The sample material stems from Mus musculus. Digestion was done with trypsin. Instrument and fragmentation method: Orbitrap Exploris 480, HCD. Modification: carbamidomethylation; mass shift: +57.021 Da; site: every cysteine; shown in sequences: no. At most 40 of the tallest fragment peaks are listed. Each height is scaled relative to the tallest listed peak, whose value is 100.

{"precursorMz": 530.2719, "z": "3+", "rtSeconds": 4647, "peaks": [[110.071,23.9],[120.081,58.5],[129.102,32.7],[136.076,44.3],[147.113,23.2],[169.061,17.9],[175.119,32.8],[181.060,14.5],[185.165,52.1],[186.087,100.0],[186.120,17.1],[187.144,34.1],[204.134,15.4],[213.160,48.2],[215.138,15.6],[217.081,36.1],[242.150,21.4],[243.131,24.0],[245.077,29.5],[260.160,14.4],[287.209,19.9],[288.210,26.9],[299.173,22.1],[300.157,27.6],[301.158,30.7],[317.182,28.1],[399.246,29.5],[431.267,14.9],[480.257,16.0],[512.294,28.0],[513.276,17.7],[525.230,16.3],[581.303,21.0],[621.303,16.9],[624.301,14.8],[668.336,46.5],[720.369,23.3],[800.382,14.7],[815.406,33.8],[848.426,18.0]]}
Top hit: QDLADVVQVCEGKK
Conf.: good
Formula: C66H113N19O24S
Theoretical neutral mass: 1587.7927 Da
Error: +0.8 ppm
Matched intensity: 15%
Cleavages seen: 5 of 13
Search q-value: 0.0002
Measured neutral mass: 1587.794 Da
Residues whose order the peaks leave open: Q1-A4, D5-V7, C10-K13
Peak annotations: y1-18 129.102; y1 147.113; b5-18 525.230; y10^2 581.303; y5 621.303; b6-18 624.301; y6 720.369; y7 848.426